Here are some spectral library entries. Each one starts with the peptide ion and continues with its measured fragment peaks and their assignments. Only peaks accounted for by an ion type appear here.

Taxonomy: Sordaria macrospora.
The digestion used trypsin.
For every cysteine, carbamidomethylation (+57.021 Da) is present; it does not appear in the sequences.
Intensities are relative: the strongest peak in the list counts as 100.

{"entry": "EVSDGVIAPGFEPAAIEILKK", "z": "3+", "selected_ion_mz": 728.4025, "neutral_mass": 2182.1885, "mz_values": [169.097,201.123,203.066,211.108,226.118,229.118,240.134,260.088,270.181,272.123,275.208,277.117,298.140,302.150,359.157,388.291,413.165,431.192,470.187,482.261,488.200,491.821,501.374,569.254,587.263,595.343,630.418,706.910,743.509,814.534,885.574,982.631,1111.657,1315.740,1412.802,1483.832], "intensity_values": [6,47,5,10,6,11,2,21,7,6,6,5,11,13,14,4,4,42,22,5,6,3,3,11,3,10,7,16,4,11,4,100,15,8,21,17], "assignment": ["int(AP)","a2","int(SD)","b2-H2O","int(APG)","b2","int(PAA)","int(SDG)","int(GVI)","int(DGV)","y2","int(FE)","b3-H2O","int(PGF)","int(VSDG)","y3","b4-H2O","int(PGFE)","b5-H2O","int(PAAIE)","b5","y9++","y4","b6-H2O","b6","int(PAAIEI)","y5","y13++","y6","y7","y8","y9","y10","y12","y13","y14"]}
Chance of being right: 0.99